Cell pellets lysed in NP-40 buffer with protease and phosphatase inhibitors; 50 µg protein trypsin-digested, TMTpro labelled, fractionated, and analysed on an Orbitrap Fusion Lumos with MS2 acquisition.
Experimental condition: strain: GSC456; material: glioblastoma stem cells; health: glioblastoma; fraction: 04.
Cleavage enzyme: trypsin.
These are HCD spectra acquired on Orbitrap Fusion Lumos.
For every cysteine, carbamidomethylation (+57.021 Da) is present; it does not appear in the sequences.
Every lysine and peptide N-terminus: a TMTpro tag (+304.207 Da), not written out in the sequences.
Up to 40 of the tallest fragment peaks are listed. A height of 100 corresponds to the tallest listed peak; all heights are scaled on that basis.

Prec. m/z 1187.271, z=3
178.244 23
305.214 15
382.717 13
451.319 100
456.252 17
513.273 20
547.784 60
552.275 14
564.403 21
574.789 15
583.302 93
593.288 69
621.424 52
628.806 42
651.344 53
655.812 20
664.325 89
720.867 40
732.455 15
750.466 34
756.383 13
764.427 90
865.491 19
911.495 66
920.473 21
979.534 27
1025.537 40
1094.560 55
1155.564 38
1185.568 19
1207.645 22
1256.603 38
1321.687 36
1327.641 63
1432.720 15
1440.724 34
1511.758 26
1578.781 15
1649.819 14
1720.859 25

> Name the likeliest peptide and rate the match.
SCVLFNCAALASQIAAEQNLDNDEGLK (confident, 99%)

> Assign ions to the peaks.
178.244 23 unknown
305.214 15 whole tag
382.717 13 unknown
451.319 100 y1
456.252 17 unknown
513.273 20 unknown
547.784 60 y7^2
552.275 14 b2
564.403 21 y2
574.789 15 unknown
583.302 93 unknown
593.288 69 unknown
621.424 52 y3
628.806 42 unknown
651.344 53 b3
655.812 20 unknown
664.325 89 unknown
720.867 40 unknown
732.455 15 y4-H2O
750.466 34 y4
756.383 13 unknown
764.427 90 b4
865.491 19 y5
911.495 66 b5
920.473 21 unknown
979.534 27 y6
1025.537 40 b6
1094.560 55 y7
1155.564 38 unknown
1185.568 19 b7
1207.645 22 y8
1256.603 38 b8
1321.687 36 y9
1327.641 63 b9
1432.720 15 y10-NH3
1440.724 34 b10
1511.758 26 b11
1578.781 15 y11
1649.819 14 y12
1720.859 25 y13

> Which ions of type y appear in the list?
y1, y2, y3, y4, y5, y6, y7, y8, y9, y11, y12 and y13.

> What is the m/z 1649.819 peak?
m/z 1649.819 is labelled y12, which refers to the last 12 residues (AEQNLDNDEGLK), charge 1+.

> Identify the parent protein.
Programmed cell death 6-interacting protein (PDCD6IP, Q8WUM4), residues 121 to 147.